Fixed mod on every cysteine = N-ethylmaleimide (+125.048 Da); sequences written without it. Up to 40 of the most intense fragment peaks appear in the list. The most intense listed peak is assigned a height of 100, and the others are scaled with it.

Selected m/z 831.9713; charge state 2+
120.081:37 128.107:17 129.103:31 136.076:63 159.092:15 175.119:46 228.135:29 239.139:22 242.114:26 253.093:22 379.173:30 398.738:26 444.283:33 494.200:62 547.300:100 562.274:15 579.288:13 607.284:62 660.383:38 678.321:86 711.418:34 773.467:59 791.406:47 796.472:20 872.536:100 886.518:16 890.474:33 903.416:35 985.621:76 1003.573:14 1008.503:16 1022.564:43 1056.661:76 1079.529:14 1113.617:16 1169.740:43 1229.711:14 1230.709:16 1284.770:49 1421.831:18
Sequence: (+26)-SQHDLAIVIIPQFR
Estimated probability: 0.85
Runners-up: none found
PTMs: an acetaldehyde adduct on the N-terminus
Theoretical neutral mass: 1661.9253 Da
Precursor error: +1.6 ppm
Precursor neutral mass: 1661.928 Da
Interpreted peaks:
547.300	y4
872.536	y7
678.321	b6
985.621	y8
1056.661	y9
494.200	b4
607.284	b5
773.467	y6
1284.770	y11
791.406	b7
175.119	y1
1169.740	y10
660.383	y5
120.081	immonium F
711.418	y12^2
890.474	b8
379.173	b3
242.114	b2
253.093	HD internal
1421.831	y12
579.288	a5

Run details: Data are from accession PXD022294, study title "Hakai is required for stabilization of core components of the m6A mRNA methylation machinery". The material is from Drosophila melanogaster. Sample details: strain: S2R+; material: cells; genotype: control knockdown (lacZ dsRNA). Enzyme: trypsin. Run on Q Exactive Plus, fragmented with HCD.